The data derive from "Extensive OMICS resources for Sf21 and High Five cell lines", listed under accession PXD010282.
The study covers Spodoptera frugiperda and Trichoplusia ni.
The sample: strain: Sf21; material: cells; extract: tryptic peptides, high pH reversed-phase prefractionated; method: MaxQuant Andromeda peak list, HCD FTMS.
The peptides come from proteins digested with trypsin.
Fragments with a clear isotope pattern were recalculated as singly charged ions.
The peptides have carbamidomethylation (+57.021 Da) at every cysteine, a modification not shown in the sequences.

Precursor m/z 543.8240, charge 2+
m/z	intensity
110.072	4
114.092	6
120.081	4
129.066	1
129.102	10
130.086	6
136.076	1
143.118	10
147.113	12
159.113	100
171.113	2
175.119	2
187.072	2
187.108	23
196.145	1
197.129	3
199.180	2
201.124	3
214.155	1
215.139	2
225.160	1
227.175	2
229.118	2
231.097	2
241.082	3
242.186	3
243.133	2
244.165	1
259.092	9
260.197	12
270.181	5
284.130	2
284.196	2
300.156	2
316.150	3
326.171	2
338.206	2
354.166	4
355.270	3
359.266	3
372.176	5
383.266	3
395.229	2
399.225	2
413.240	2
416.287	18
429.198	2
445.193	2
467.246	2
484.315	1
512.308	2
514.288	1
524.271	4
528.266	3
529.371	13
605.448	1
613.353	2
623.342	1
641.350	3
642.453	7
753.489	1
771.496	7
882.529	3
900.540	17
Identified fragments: y1-18 at 129.10, y1-17 at 130.09, int(LG-28) at 143.12, y1 at 147.11, a2 at 159.11, int(LG) at 171.11, b2 at 187.11, int(IL-28) at 199.18, int(VE-28) at 201.12, int(EI-28) at 215.14, int(IL) at 227.18, int(VE) at 229.12, int(EE-28) at 231.10, int(EE-18) at 241.08, y2-18 at 242.19, int(EI) at 243.13, int(EE) at 259.09, y2 at 260.20, int(LGV) at 270.18, int(ILG) at 284.20, b3 at 316.15, int(EEI-18) at 354.17, y3 at 359.27, int(EEI) at 372.18, int(ILGV) at 383.27, int(EILG) at 413.24, y4 at 416.29, b4 at 445.19, y5 at 529.37, y6 at 642.45, y7-18 at 753.49, y7 at 771.50, y8-18 at 882.53, y8 at 900.54
Top candidate: SVEEILGVLK
Est. probability: 99%
Close rivals: -
Modified residues: none; Chemical formula: C49H87N11O16; Monoisotopic mass: 1085.6332 Da; Share of listed intensity explained: 83%; Bonds covered: 8 of 9; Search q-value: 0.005; Precursor neutral mass: 1085.633 Da; Residues the ladder does not order: S1-V2